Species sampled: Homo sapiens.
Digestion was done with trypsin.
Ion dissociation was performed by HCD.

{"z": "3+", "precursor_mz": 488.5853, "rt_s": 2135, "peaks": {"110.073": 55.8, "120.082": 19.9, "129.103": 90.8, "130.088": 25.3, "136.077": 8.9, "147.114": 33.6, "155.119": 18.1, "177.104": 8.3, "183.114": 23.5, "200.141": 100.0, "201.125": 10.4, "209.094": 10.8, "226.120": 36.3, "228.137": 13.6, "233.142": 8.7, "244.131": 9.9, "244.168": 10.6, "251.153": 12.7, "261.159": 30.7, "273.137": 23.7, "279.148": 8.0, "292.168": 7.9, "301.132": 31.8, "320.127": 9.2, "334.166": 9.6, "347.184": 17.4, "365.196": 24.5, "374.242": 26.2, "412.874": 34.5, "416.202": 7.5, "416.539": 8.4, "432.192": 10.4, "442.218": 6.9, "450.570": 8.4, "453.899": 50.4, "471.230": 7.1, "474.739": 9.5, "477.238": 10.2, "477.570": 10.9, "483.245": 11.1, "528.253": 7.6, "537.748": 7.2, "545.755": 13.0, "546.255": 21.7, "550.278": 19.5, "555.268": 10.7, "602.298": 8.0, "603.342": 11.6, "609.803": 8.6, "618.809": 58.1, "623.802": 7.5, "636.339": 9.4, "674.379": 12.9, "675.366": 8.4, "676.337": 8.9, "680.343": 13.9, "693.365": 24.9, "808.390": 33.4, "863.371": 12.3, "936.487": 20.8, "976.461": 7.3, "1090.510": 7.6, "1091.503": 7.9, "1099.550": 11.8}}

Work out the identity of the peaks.
147.114 [y1] | 261.159 [y2] | 374.242 [y3] | 636.339 [y5] | 693.365 [y6] | 347.184 [y6²⁺] | 808.390 [y7] | 936.487 [y8] | 1099.550 [y9] | 550.278 [y9²⁺] | 618.809 [y10²⁺] | 412.874 [y10³⁺] | 450.570 [y11³⁺] | 228.137 [b2] | 365.196 [b3] | 1090.510 [b9] | 545.755 [b9²⁺] | 602.298 [b10²⁺] | 129.103 [y1-H2O] | 130.088 [y1-NH3] | 244.131 [y2-NH3] | 676.337 [y6-NH3] | 609.803 [y10-H2O²⁺] | 200.141 [a2] | 251.153 [int LH] | 273.137 [int HY-CO] | 292.168 [int YK] | 301.132 [int HY] | 320.127 [int DGF] | 110.073 [H immonium] | 120.082 [F immonium] | 136.077 [Y immonium]

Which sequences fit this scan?
NLHYKDGFDLNK, almost certain